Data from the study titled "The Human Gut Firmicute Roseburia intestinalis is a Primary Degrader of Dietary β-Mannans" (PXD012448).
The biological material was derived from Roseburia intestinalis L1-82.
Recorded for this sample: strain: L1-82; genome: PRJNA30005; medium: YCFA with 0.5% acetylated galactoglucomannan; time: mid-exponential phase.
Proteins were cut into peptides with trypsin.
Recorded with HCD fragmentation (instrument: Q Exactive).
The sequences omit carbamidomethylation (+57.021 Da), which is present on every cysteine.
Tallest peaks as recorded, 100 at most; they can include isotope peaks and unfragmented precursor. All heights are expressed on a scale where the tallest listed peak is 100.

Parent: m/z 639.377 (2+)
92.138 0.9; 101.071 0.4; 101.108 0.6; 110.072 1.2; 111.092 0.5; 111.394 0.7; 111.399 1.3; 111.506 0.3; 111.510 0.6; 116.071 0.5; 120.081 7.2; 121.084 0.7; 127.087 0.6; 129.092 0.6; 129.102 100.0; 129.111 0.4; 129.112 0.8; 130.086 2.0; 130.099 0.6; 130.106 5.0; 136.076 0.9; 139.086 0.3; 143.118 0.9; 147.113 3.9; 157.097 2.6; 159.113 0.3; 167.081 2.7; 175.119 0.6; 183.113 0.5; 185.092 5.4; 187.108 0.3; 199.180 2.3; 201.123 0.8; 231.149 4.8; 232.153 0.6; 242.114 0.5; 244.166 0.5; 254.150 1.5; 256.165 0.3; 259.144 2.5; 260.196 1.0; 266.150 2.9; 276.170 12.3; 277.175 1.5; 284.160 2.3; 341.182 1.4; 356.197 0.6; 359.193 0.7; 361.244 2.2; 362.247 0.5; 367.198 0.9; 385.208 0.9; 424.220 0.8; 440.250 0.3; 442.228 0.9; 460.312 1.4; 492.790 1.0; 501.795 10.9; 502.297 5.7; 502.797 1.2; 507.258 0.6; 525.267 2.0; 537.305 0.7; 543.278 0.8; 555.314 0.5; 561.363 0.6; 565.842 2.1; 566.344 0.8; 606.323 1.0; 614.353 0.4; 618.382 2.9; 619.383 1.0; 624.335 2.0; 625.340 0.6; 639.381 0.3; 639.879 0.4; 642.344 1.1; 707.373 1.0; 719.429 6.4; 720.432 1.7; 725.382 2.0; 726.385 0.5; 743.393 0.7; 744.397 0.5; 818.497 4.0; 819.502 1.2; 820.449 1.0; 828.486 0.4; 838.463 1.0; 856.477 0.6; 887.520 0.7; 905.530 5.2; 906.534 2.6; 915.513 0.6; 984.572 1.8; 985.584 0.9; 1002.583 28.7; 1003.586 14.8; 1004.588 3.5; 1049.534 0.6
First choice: FKPSVTGTVTLK - very strong
Modifications: none; Chemical formula: C59H100N14O17; Calculated mass: 1276.7391 Da; Intensity explained: 84%; Neutral mass: 1276.739 Da
Fragment assignments:
147.113: y(1)
260.196: y(2)
361.244: y(3)
460.312: y(4)
561.363: y(5)
618.382: y(6)
719.429: y(7)
818.497: y(8)
905.530: y(9)
1002.583: y(10)
501.795: y(10)^2
565.842: y(11)^2
276.170: b(2)
129.102: y(1)-18
130.086: y(1)-17
887.520: y(9)-18
984.572: y(10)-18
492.790: y(10)-18^2
259.144: b(2)-17
356.197: b(3)-17
639.381: p^2
157.097: internal PS-28
159.113: internal SV-28
167.081: internal PS-18
183.113: internal VT-18
185.092: internal PS
187.108: internal SV
201.123: internal VT
266.150: internal PSV-18
284.160: internal PSV
359.193: internal VTGT
385.208: internal PSVT
442.228: internal PSVTG
543.278: internal PSVTGT
101.108: imm. K
120.081: imm. F
121.084: imm. F isotope
277.175: b(2) isotope
362.247: y(3) isotope
502.297: y(10)^2 isotope
502.797: y(10)^2 2nd isotope
566.344: y(11)^2 isotope
619.383: y(6) isotope
720.432: y(7) isotope
819.502: y(8) isotope
906.534: y(9) isotope
1003.586: y(10) isotope
1004.588: y(10) 2nd isotope